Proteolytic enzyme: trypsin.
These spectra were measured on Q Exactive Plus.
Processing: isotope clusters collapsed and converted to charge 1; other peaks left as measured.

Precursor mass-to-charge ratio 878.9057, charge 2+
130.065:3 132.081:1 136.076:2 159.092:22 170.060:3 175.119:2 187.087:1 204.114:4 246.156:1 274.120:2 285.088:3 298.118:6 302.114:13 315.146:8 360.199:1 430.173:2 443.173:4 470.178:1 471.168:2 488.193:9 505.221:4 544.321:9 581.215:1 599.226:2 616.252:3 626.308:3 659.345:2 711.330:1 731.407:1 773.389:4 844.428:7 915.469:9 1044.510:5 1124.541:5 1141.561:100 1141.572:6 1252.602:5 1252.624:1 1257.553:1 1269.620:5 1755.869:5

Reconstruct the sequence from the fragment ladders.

Precursor neutral mass is 1755.797 Da (m/z 878.9057, charge state 2+).

y ladder, starting at 19.018 for water plus a proton, read from the C-terminus:
y1 175.119: +156.101 = R
y2 246.156: +71.037 = A
y3 360.199: +114.043 = N
y5 544.321: +184.122 = a gap (could be A + L/I, in either order)
y6 659.345: +115.024 = D
y7 773.389: +114.044 = N
y8 844.428: +71.039 = A
y9 915.469: +71.041 = A
y10 1044.510: +129.041 = E
y11 1141.561: +97.051 = P
y12 1269.620: +128.059 = Q
Beyond the last y ion, up to the whole peptide (MH+): 487.18 = residues left unassigned

b series | from N-terminus | start H+ (1.007):
b2 302.114: +301.107 = a gap (could be D + W, in either order)
b3 488.193: +186.079 = W
b4 616.252: +128.059 = Q

These steps get as far as {301.107}WQPEAAND{184.122}NAR, leaving the gaps open.

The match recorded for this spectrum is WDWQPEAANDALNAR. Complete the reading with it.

- WD: calculated 301.106, observed 301.107
- AL: calculated 184.121, observed 184.122
The whole peptide comes to 1755.796 Da, against 1755.797 measured.

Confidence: 0.99
Fragment assignments: 1141.561 -> y11 | 159.092 -> Imm-W | 302.114 -> b2 | 915.469 -> y9 | 488.193 -> b3 | 544.321 -> y5 | 315.146 -> int(WQ) | 844.428 -> y8 | 1124.541 -> y11-NH3 | 1252.602 -> y12-NH3 | 1044.510 -> y10 | 1269.620 -> y12 | 773.389 -> y7 | 616.252 -> b4 | 626.308 -> y12-H2O^2+ | 175.119 -> y1 | 599.226 -> b4-NH3 | 430.173 -> int(DWQ) | 274.120 -> a2 | 659.345 -> y6 | 470.178 -> b3-H2O | 360.199 -> y3 | 246.156 -> y2